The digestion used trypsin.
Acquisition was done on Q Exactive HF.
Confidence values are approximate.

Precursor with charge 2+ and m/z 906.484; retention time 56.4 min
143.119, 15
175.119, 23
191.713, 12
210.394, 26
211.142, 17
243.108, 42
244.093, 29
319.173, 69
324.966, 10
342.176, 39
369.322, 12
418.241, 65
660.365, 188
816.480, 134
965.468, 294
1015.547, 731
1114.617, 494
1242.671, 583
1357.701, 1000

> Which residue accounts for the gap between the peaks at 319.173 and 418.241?
The residue mass of valine (V) is 99.068, which matches the gap of 99.068.

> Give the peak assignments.
175.12 = y1 | 319.17 = y3 | 418.24 = y4 | 660.37 = y6 | 1015.55 = y9 | 1114.62 = y10 | 1242.67 = y11 | 1357.70 = y12 | 342.18 = b4 | 143.12 = a2 | 243.11 = int NQ | 244.09 = int DQ

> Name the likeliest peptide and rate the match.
{"VAGNIDQVNQILEVGSR": "99%"}

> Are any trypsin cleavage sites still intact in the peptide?
None.

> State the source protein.
COP9 signalosome complex subunit 2 (CHLRE_01g030800v5, A0A2K3E6P1), residues 393 to 409.

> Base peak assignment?
The signal at m/z 1357.701 corresponds to y12, namely the last 12 residues (DQVNQILEVGSR), charge 1+.

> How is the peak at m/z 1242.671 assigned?
Identity of m/z 1242.671: y11 - the last 11 residues (QVNQILEVGSR), charge 1+.